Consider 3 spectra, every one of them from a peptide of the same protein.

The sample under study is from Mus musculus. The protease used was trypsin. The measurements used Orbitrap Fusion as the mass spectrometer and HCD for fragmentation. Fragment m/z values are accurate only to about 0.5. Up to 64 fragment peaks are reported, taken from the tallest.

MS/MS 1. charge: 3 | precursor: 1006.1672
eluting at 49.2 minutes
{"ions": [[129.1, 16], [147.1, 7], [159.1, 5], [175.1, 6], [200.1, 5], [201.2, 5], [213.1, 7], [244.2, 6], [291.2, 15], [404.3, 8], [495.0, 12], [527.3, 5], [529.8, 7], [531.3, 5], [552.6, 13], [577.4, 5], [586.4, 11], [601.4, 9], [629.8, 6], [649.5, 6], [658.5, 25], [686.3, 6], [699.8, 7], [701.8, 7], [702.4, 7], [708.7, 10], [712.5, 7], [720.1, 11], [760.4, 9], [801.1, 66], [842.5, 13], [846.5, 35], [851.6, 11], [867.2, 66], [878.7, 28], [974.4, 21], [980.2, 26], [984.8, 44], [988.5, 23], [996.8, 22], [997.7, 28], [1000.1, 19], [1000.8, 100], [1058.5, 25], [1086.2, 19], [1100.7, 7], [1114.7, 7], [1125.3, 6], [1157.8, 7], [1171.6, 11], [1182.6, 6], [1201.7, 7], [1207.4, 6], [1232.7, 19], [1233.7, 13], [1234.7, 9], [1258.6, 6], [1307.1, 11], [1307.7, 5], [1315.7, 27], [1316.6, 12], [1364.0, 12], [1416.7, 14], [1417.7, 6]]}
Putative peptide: SRSLSNSNPDISGTPTSPDDEVRSIIGSK (99%)
Assigned peaks: 129.1 = y1-H2O, 147.1 = y1, 244.2 = b2, 291.2 = y3, 404.3 = y4, 495.0 = y9 2+, 529.8 = b10 2+, 531.3 = b5, 552.6 = y10 2+, 586.4 = y6-H2O or b11 2+, 629.8 = b12 2+, 658.5 = b13 2+ or y12 2+, 699.8 = b14-H2O 2+, 701.8 = y13 2+, 708.7 = b14 2+, 760.4 = y7, 801.1 = y15 2+, 846.5 = b8, 851.6 = y16 2+ or b17 2+, 980.2 = y19 2+, 988.5 = y9, 1058.5 = b10, 1086.2 = y21 2+, 1171.6 = b11, 1201.7 = y11-NH3, 1207.4 = b23 2+, 1258.6 = b12, 1307.1 = b25 2+, 1315.7 = b13 or y12, 1364.0 = b26 2+, 1416.7 = b14, 1417.7 = b14 iso1

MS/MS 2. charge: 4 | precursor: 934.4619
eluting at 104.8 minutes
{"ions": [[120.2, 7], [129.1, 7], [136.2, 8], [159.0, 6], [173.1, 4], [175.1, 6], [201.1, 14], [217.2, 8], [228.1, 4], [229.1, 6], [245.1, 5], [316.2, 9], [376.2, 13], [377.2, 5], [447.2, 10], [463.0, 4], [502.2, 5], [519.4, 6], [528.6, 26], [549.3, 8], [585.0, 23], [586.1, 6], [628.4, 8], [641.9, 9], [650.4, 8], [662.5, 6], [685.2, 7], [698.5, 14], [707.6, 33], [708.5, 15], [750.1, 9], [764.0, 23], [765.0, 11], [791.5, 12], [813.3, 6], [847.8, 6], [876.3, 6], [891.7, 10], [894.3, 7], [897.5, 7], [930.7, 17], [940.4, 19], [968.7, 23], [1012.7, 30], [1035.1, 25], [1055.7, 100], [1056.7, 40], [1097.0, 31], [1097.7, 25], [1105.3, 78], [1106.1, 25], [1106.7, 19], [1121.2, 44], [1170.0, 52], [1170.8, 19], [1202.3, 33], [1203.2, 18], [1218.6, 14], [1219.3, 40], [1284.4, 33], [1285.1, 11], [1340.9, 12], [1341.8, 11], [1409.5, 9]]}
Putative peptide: MPFAWTAIHLMNIVSSAGSLERDSTEVEISTGER (99%)
Assigned peaks: 120.2 = F immonium, 159.0 = W immonium, 175.1 = y1, 201.1 = a2, 229.1 = b2, 376.2 = b3, 447.2 = b4, 528.6 = b9 2+, 549.3 = y5, 585.0 = b10 2+, 650.4 = b11 2+, 707.6 = b12 2+, 764.0 = b13 2+, 791.5 = y7, 894.3 = y25 3+, 968.7 = y18 2+, 1035.1 = y29 3+, 1097.0 = y30 3+, 1105.3 = y21 2+, 1170.0 = y32 3+, 1202.3 = y33 3+, 1218.6 = y23 2+, 1284.4 = y24 2+, 1340.9 = y25 2+, 1409.5 = y26 2+

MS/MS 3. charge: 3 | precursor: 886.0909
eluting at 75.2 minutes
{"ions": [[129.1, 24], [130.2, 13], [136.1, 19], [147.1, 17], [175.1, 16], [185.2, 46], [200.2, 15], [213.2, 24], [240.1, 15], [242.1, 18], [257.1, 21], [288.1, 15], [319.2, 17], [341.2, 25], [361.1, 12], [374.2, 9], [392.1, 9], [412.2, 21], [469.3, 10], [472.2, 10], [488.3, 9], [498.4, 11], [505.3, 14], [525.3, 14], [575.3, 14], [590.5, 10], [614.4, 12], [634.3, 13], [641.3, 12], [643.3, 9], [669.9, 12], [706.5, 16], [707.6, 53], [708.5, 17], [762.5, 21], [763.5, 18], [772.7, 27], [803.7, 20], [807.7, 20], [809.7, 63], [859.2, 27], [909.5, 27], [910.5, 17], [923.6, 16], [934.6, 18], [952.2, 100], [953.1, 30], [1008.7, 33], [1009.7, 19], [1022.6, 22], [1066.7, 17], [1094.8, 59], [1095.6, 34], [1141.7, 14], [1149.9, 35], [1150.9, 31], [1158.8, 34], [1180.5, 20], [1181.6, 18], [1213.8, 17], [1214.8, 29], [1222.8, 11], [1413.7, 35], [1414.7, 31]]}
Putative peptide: VLQQGDIGECAEPYMIFKEADATK (99%)
Assigned peaks: 129.1 = y1-H2O, 136.1 = Y immonium, 147.1 = y1, 185.2 = a2, 213.2 = b2, 319.2 = y3, 341.2 = b3, 469.3 = b4, 472.2 = y12 3+, 488.3 = y5-NH3, 498.4 = a5, 505.3 = y5, 634.3 = y6, 641.3 = b6, 707.6 = y12 2+, 762.5 = y7, 807.7 = y14 2+, 859.2 = y15 2+, 909.5 = y8, 910.5 = y8 iso1, 923.6 = y16 2+, 952.2 = y17 2+, 1008.7 = y18 2+, 1022.6 = y9, 1094.8 = y20 2+, 1158.8 = y21 2+, 1222.8 = y22 2+, 1413.7 = y12, 1414.7 = y12 iso1

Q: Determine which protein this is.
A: Dedicator of cytokinesis protein 7 (Dock7, Q8R1A4).